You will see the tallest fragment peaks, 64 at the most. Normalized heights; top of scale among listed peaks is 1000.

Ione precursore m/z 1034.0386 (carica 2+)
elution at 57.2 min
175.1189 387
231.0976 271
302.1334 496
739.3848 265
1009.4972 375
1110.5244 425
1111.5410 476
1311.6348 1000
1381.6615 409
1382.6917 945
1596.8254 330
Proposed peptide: TEAVATLASLTGLAESYVDR (highly likely)
Precursor error: +4.6 ppm; Intensity explained: 28%; Backbone bonds with an ion: 4 of 19; Protein match: Peptidase S10, serine carboxypeptidase (RAM_42055, A0A9R0P5T1); Taxon: Amycolatopsis mediterranei; Residues the ladder does not order: T1-E2, V4-T11, G12-D19
Peaks accounted for:
m/z 302.13: b3
m/z 175.12: y1
m/z 1009.50: y9
m/z 231.10: b2

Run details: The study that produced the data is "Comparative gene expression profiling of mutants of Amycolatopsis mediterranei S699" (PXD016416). The material is from Amycolatopsis mediterranei S699. The proteins underwent trypsin digestion. Mass spectrometer: Q Exactive.